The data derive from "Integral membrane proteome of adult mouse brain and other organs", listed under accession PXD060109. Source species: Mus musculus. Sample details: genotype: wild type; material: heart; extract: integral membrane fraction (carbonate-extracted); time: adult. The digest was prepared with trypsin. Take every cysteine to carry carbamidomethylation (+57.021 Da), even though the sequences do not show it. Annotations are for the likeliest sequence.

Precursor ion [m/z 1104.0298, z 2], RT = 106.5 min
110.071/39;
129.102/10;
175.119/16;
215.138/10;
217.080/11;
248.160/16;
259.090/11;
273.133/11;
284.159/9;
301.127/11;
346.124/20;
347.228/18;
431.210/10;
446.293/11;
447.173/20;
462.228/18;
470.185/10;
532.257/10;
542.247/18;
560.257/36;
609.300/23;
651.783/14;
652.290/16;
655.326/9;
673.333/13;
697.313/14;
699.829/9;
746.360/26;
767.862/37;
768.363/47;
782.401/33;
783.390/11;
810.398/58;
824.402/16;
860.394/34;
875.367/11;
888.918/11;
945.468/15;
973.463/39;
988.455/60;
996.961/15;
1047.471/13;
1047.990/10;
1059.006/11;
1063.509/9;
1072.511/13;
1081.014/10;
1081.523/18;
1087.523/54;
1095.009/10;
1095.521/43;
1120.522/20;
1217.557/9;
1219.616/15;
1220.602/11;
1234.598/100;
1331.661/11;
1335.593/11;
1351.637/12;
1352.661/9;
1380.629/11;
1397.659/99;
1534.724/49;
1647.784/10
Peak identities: 175.119 = y1 | 462.228 = y4 | 609.300 = y5 | 746.360 = y6 | 860.394 = y7 | 988.455 = y8 | 1087.523 = y9 | 1234.598 = y10 | 1397.659 = y11 | 1534.724 = y12 | 767.862 = y12²⁺ | 1647.784 = y13 | 824.402 = y13²⁺ | 888.918 = y14²⁺ | 996.961 = y16²⁺ | 1047.471 = y17²⁺ | 215.138 = b2 | 431.210 = b4 | 560.257 = b5 | 673.333 = b6 | 810.398 = b7 | 973.463 = b8 | 1120.522 = b9 | 1219.616 = b10 | 1217.557 = y10-NH3 | 1380.629 = y11-NH3 | 284.159 = b3-H2O | 542.247 = b5-H2O | 655.326 = b6-H2O | 532.257 = a5 | 782.401 = a7 | 945.468 = a8 | 1095.009 = parent-H2O²⁺ | 1095.521 = parent-NH3²⁺ | 217.080 = int(SE) | 259.090 = int(EE) | 273.133 = int(HY-CO) | 301.127 = int(HY) | 346.124 = int(SEE) | 447.173 = int(TSEE) | 110.071 = immonium H | 768.363 = y12²⁺ iso1
Proposed sequence: ITSEELHYFVQNHFTS[Formyl]AR [55%]; or ITSEELHYFVQNHFT[Formyl]SAR [30%]
Protein: Cytochrome b-c1 complex subunit 2, mitochondrial (Uqcrc2, Q9DB77)
Taxon: Mus musculus
Precursor neutral mass: 2206.045 Da